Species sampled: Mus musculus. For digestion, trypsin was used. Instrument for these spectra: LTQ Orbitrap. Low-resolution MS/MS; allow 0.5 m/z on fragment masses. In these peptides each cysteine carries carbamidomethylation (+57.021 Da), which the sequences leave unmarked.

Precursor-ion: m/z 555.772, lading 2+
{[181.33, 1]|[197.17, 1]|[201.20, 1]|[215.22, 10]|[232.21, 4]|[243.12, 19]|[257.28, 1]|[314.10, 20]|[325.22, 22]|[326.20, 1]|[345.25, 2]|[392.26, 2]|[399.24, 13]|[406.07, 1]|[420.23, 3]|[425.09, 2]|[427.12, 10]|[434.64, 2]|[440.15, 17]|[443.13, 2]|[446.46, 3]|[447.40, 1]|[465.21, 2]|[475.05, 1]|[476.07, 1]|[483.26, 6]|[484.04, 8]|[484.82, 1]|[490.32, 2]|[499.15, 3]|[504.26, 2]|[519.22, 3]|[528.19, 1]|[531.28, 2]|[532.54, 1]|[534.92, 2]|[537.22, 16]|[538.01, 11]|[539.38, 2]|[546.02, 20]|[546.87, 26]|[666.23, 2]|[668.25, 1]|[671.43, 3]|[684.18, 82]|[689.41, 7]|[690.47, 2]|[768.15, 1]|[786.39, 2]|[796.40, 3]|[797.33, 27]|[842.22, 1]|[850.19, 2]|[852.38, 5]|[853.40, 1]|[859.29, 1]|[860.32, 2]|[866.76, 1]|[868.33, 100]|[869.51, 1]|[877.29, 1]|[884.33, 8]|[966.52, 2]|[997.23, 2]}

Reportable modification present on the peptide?
Yes - a heavy SILAC label on R10.

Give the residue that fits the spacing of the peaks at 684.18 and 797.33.
Delta = 113.15; match: leucine or isoleucine (L/I) (residue mass 113.08).

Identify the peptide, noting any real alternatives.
{"LEAIEDDSGR(+6.02)": "99%"}

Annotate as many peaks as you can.
ion	m/z
y3	325.22
y4	440.15
y6	684.18
y7	797.33
y8	868.33
y8++	434.64
y9++	499.15
b2	243.12
b3	314.10
b4	427.12
b6	671.43
b7	786.39
y5-H2O	537.22
y6-H2O	666.23
a2	215.22
a4 or y7++	399.24
parent-H2O++	546.87
y8 M+1	869.51